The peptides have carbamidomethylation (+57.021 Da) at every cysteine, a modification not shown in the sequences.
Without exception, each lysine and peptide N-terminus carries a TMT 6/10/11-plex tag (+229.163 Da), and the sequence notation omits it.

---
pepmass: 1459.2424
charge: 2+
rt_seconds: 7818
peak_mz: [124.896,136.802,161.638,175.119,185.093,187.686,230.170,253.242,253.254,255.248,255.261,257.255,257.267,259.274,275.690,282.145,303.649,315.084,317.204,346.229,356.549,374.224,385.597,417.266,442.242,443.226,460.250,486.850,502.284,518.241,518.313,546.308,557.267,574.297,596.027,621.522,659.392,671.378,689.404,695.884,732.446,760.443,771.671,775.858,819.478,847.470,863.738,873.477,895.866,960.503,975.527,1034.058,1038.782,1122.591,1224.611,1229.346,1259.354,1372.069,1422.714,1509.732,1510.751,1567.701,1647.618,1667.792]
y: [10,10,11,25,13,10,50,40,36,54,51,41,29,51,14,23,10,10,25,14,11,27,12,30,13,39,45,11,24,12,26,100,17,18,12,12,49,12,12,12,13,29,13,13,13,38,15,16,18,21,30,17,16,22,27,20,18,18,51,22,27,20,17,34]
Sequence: SGATITSQFQSASPTTYSLSVNPSTR
Match confidence: very strong
Explained intensity: 52%
Bonds covered: 17 of 25
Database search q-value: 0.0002
From protein: Vitellogenin (MGAL_10B083961, A0A8B6F3S5)
Protein positions: 977-1002
Species: Mytilus galloprovincialis
Precursor neutral mass: 2916.470 Da
Fragment ions: 175.12 y1+; 460.25 y4+; 574.30 y5+; 873.48 y8+; 960.50 y9+; 1224.61 y11+; 1422.71 y13+; 1509.73 y14+; 1667.79 y16+; 317.20 b1+; 374.22 b2+; 546.31 b4+; 659.39 b5+; 760.44 b6+; 847.47 b7+; 975.53 b8+; 1122.59 b9+; 442.24 y4-H2O+; 443.23 y4-NH3+; 557.27 y5-NH3+; 346.23 a2+; 417.27 a3+; 518.31 a4+; 732.45 a6+; 819.48 a7+; 185.09 internal SP; 230.17 tag ion

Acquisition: The sample was sourced from Mytilus galloprovincialis. The sample: material: oocytes; multiplexed conditions: seawater control, DMSO 1.5 M, ethylene glycol 1.5 M, each cryoprotectant with flash freezing or monitored slow freezing; fraction: 5. Enzyme used for proteolysis: trypsin. The experiment used LTQ Orbitrap Elite as its mass spectrometer.